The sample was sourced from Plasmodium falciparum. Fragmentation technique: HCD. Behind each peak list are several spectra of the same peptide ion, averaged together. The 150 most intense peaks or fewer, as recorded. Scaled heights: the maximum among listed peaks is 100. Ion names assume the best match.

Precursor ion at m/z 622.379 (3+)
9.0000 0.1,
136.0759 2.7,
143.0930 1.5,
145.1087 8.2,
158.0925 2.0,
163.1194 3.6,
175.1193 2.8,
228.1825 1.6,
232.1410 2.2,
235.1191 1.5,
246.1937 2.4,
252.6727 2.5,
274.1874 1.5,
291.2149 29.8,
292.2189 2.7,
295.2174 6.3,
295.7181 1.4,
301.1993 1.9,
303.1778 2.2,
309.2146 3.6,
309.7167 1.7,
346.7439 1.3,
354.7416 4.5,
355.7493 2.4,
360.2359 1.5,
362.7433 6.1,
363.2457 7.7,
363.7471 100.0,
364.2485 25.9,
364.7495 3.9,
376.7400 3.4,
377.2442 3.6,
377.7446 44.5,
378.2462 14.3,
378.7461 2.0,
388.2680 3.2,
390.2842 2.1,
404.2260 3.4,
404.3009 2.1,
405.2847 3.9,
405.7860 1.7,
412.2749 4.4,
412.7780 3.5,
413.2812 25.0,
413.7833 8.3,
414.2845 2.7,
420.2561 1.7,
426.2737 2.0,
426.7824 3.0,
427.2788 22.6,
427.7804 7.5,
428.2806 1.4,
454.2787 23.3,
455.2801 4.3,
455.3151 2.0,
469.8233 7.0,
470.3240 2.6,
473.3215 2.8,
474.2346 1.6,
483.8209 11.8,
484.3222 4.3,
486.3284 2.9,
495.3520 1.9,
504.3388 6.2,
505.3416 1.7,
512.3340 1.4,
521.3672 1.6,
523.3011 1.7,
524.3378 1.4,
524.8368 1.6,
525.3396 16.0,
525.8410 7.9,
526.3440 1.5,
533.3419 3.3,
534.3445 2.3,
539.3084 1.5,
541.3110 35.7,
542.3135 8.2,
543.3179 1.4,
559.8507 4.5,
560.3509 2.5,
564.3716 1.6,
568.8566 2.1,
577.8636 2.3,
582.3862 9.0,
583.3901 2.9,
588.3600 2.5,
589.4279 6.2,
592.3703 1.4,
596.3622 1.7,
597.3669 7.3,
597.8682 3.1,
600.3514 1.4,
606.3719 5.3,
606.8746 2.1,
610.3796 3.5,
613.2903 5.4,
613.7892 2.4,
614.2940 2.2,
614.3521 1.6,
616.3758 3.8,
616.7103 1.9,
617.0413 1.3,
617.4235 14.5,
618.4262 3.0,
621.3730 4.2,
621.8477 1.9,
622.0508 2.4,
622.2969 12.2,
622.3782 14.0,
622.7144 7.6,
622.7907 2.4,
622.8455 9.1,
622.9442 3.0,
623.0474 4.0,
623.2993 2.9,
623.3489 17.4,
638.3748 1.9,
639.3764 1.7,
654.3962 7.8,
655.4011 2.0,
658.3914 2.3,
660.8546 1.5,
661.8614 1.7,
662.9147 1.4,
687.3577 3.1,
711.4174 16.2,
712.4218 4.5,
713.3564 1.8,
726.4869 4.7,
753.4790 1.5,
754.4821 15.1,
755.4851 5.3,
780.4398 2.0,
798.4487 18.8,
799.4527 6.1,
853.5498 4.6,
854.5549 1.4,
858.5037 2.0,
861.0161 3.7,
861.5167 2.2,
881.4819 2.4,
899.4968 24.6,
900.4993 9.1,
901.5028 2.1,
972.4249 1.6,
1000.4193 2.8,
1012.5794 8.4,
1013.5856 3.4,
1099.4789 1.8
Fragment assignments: 291.2149: y1 | 454.2787: y2 | 541.3110: y3 | 654.3962: y4 | 711.4174: y5 | 798.4487: y6 | 899.4968: y7 | 1012.5794: y8 | 232.1410: b1 | 504.3388: b2 | 252.6727: b2^2+ | 617.4235: b3 | 309.2146: b3^2+ | 754.4821: b4 | 377.7446: b4^2+ | 853.5498: b5 | 427.2788: b5^2+ | 483.8209: b6^2+ | 577.8636: b8^2+ | 606.3719: b9^2+ | 662.9147: b10^2+ | 274.1874: y1-NH3 | 523.3011: y3-H2O | 780.4398: y6-H2O | 881.4819: y7-H2O | 486.3284: b2-H2O | 525.3396: b7-H2O^2+ | 568.8566: b8-H2O^2+ | 597.3669: b9-H2O^2+ | 589.4279: a3 | 726.4869: a4 | 616.3758: prec-H2O^3+ | 622.3782: prec^3+ | 136.0759: imm Y | 145.1087: cleaved tag | 292.2189: y1 M+1 | 309.7167: b3^2+ M+1 | 378.2462: b4^2+ M+1 | 378.7461: b4^2+ M+2 | 427.7804: b5^2+ M+1 | 428.2806: b5^2+ M+2 | 455.2801: y2 M+1 | 484.3222: b6^2+ M+1 | 505.3416: b2 M+1 | 525.8410: b7-H2O^2+ M+1 | 526.3440: b7-H2O^2+ M+2 | 542.3135: y3 M+1 | 543.3179: y3 M+2 | 597.8682: b9-H2O^2+ M+1 | 606.8746: b9^2+ M+1 | 616.7103: prec-H2O^3+ M+1 | 617.0413: prec-H2O^3+ M+2 | 618.4262: b3 M+1 | 622.7144: prec^3+ M+1 | 655.4011: y4 M+1 | 712.4218: y5 M+1 | 755.4851: b4 M+1 | 799.4527: y6 M+1 | 854.5549: b5 M+1 | 900.4993: y7 M+1 | 901.5028: y7 M+2 | 1013.5856: y8 M+1
Proposed peptide: (itraq4)-SK(itraq4)LHVITSGLSYK(itraq4) [near certain]
Calculated mass: 1864.1148 Da